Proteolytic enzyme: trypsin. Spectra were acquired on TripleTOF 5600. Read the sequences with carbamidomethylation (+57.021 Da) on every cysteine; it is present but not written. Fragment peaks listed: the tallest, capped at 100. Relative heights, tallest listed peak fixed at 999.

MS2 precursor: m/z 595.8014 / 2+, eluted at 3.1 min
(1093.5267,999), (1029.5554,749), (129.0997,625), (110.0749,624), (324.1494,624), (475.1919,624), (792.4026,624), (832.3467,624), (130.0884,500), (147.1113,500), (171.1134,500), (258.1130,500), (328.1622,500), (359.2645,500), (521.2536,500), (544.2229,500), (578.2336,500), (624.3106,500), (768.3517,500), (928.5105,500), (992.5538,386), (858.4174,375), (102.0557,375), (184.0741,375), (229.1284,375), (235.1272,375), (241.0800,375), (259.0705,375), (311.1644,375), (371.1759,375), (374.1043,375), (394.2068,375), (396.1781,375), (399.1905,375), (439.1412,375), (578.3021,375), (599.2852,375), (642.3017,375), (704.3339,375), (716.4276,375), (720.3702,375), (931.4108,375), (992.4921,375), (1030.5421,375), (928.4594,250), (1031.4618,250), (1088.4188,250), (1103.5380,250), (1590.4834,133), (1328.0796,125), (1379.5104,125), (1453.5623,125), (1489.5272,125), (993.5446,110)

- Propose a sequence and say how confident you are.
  {"PTEM(ox)DLEVIK": "99%"}

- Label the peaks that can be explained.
    102.0557 immonium E
  130.0884 y1-NH3
  147.1113 y1
  171.1134 a2
  359.2645 y3
  475.1919 b4
  716.4276 y6
  832.3467 b7
  931.4108 b8
  992.4921 y8
  1093.5267 y9

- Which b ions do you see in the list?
  b4, b7 and b8.

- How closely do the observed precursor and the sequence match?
  The calculated value is m/z 595.8023, and the resulting error is -1.5 ppm.